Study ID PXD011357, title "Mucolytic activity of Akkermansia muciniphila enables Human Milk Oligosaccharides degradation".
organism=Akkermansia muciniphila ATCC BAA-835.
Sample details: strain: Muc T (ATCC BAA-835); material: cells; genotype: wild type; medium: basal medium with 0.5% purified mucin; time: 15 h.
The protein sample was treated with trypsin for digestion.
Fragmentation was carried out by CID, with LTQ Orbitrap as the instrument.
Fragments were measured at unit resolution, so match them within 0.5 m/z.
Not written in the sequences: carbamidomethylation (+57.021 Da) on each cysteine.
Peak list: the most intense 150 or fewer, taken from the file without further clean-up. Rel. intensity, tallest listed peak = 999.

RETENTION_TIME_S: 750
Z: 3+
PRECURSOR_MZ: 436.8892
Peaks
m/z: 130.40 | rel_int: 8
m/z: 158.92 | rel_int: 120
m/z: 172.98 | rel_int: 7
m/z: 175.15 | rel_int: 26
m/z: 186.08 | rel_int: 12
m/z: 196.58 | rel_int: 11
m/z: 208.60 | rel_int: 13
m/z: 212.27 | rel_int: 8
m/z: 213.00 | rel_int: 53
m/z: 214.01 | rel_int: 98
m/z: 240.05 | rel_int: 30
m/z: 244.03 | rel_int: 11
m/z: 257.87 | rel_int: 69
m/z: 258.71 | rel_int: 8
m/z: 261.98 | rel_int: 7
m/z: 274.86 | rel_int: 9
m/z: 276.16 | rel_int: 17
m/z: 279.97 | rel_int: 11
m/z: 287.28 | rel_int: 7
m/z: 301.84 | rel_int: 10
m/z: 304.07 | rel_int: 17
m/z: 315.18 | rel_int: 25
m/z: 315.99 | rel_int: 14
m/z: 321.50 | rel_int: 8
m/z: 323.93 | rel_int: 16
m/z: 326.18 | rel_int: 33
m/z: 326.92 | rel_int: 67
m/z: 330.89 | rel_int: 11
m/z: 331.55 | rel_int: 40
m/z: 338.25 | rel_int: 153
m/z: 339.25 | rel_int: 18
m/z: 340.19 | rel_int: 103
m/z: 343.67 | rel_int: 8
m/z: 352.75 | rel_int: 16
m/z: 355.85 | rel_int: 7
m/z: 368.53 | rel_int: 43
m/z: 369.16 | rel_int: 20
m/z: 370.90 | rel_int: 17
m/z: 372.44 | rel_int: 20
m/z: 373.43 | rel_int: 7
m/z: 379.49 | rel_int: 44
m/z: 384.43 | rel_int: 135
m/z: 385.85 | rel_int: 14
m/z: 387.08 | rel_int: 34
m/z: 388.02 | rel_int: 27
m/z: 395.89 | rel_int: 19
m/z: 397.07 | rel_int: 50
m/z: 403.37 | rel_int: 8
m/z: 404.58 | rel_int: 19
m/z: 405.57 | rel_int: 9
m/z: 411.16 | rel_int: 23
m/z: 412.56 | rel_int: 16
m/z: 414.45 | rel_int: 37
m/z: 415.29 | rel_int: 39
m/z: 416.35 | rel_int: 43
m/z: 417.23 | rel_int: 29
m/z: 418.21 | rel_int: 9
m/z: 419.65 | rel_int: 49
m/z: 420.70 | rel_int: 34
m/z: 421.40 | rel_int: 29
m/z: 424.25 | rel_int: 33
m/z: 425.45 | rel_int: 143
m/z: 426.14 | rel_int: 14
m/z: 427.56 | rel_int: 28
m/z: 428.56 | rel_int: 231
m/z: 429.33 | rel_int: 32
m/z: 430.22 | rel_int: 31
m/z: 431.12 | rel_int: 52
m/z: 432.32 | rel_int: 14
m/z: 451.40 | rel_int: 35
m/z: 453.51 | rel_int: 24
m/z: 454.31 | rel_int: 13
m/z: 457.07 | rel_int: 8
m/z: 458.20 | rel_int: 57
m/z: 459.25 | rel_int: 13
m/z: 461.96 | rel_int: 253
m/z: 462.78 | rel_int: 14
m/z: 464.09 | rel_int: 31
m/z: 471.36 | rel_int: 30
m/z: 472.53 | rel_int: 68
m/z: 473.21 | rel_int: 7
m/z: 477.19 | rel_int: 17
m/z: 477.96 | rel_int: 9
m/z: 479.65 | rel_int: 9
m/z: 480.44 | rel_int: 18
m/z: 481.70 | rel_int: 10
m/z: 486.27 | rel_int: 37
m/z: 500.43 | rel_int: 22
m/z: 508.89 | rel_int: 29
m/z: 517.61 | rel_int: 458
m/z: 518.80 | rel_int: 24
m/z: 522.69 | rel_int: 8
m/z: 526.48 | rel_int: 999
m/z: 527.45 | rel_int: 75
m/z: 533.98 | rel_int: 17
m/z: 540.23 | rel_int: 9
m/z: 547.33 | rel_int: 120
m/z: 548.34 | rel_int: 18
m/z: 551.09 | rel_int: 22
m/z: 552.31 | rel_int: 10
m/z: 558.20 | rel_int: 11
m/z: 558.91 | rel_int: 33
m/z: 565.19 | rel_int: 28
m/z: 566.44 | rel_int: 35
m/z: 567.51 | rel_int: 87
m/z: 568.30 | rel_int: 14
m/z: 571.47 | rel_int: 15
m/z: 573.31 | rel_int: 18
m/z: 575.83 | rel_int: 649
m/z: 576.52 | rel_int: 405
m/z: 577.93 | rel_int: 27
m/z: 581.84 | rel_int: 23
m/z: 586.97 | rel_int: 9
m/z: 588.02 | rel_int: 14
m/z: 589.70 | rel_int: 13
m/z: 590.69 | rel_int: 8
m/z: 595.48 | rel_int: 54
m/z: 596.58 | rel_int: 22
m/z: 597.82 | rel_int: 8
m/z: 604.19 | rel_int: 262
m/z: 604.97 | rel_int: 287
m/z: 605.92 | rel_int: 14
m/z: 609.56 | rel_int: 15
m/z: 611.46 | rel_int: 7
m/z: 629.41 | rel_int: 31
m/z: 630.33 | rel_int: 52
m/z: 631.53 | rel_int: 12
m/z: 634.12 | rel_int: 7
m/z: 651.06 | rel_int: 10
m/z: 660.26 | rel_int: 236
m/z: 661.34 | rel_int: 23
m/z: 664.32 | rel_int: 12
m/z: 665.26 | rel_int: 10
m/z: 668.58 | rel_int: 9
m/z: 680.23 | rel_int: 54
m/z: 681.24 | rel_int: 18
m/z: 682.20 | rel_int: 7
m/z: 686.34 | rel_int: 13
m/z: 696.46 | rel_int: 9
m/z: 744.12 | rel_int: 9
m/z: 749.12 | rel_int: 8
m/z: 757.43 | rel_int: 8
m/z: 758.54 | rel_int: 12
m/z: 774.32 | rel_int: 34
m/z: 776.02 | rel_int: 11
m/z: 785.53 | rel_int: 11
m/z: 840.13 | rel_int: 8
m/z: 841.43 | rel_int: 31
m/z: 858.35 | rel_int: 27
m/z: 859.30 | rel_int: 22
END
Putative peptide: TGVENKDNIYR - almost certain, 99%
PTMs: none; Cleavages seen: 9 of 10; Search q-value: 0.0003; Protein's organism: Akkermansia muciniphila; Observed mass: 1307.646 Da; Order not fixed by the main ion series: N5-K6
Marked peaks:
158.92  b2+
175.15  y1+
240.05  b3-H2O+
338.25  y2+
384.43  y9+++
387.08  b4+
461.96  y7++
517.61  y8-H2O++ or y8-NH3++
526.48  y8++
547.33  y4-H2O+
548.34  y4-H2O+ isotope
565.19  y4+
567.51  b10++ or y9-NH3++
575.83  y9++
604.19  y10++
680.23  y5+
681.24  y5+ isotope
858.35  b8+